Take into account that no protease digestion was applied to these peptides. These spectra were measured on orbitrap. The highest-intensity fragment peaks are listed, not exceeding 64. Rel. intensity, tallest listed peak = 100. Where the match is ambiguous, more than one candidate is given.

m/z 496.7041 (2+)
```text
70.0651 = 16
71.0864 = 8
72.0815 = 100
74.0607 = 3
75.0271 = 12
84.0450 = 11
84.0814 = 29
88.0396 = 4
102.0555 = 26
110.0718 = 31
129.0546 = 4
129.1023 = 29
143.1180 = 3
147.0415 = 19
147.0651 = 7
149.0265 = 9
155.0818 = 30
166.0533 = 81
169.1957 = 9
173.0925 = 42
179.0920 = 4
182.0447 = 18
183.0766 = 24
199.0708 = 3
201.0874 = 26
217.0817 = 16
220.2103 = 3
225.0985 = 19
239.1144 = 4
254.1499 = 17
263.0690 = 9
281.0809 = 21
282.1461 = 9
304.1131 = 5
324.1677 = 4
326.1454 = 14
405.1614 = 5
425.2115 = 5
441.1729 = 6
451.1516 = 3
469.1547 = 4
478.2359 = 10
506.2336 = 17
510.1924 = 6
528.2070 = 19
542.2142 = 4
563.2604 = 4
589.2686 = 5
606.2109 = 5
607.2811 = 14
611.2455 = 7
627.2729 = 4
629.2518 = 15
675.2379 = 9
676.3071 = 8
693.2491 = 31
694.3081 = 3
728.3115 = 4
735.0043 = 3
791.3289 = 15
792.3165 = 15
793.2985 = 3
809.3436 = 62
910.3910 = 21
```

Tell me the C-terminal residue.
Methionine, i.e. M.

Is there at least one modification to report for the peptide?
Yes - oxidation on M9.

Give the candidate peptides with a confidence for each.
EAVSHTSDM(ox)
How sure: secure
Also possible: none

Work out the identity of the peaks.
V immonium at 72.0815; T immonium at 74.0607; E-H2O immonium at 84.0450; D immonium at 88.0396; a1 at 102.0555; H immonium at 110.0718; y1 at 166.0533; a2 at 173.0925; b2-H2O at 183.0766; b2 at 201.0874; y2-CH4SO at 217.0817; internal-SH at 225.0985; internal-HT at 239.1144; y2-H2O at 263.0690; y2 at 281.0809; b3-H2O at 282.1461; y3-CH4SO at 304.1131; internal-VSH at 324.1677; internal-SHT at 326.1454; y4-CH4SO at 405.1614; internal-VSHT at 425.2115; internal-HTSD at 441.1729; y4-H2O at 451.1516; y4 at 469.1547; b5-H2O at 506.2336; y5 at 606.2109; b6-H2O at 607.2811; y6-CH4SO at 629.2518; y6-H2O at 675.2379; y6 at 693.2491; b7-H2O at 694.3081; y7 at 792.3165; b8-H2O at 809.3436

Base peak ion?
Ion: V immonium. m/z: 72.0815. Corresponds to the immonium ion of valine.

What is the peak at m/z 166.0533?
mz=166.0533; ion=y1; description=the last residue (M), charge 1+